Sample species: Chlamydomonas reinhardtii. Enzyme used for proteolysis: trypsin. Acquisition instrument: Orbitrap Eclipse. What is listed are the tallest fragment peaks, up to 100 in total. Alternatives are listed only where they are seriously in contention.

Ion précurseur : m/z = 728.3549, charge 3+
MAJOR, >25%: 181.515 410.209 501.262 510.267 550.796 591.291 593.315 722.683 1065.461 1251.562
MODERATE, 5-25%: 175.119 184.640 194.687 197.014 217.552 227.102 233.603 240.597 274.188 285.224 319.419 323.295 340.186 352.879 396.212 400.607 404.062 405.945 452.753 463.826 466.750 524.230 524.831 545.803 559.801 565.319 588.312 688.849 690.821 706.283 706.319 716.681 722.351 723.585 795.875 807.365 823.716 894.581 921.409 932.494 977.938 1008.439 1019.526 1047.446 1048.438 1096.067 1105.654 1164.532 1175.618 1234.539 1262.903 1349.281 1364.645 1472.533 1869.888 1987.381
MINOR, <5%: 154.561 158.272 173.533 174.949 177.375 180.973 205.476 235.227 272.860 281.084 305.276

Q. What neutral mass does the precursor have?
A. 2182.043 Da, calculated as (m/z − 1.00728) × 3.

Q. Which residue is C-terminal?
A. Arginine, i.e. R.

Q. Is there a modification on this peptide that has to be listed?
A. None to report.

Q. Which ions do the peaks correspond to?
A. 175.119 = y1 +R, 274.188 = y2 +V, 591.291 = y5 +GME, 706.319 = y6 +D, 807.365 = y7 +T, 921.409 = y8 +N, 1008.439 = y9 +S, 1065.461 = y10 +G, 1164.532 = y11 +V, 1251.562 = y12 +S, 1364.645 = y13 +L, 795.875 = y15(2+) +PE, 593.315 = b5, 410.209 = b7(2+) +PE, 932.494 = b8 +L, 466.750 = b8(2+), 1019.526 = b9 +S, 510.267 = b9(2+), 559.801 = b10(2+) +V, 1175.618 = b11 +G, 588.312 = b11(2+), 688.849 = b13(2+) +SN, 1047.446 = y10-H2O, 1048.438 = y10-NH3, 524.230 = y10-H2O(2+), 1234.539 = y12-NH3, 501.262 = b9-H2O(2+), 550.796 = b10-H2O(2+), 565.319 = a5, 722.351 = precursor-H2O(3+), 722.683 = precursor-NH3(3+), 227.102 = internal PE, 340.186 = internal PEL

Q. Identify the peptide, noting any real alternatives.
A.
1) AVREHPELSVGSNTDGMEVR 0.99

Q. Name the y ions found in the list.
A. y1, y2, y5, y6, y7, y8, y9, y10, y11, y12, y13 and y15.

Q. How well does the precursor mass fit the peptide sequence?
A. The computed m/z is 728.3552; the error is therefore -0.4 ppm.

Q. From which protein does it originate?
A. Uncharacterized protein (CHLRE_07g342200v5, A8ITN7), residues 207 to 226.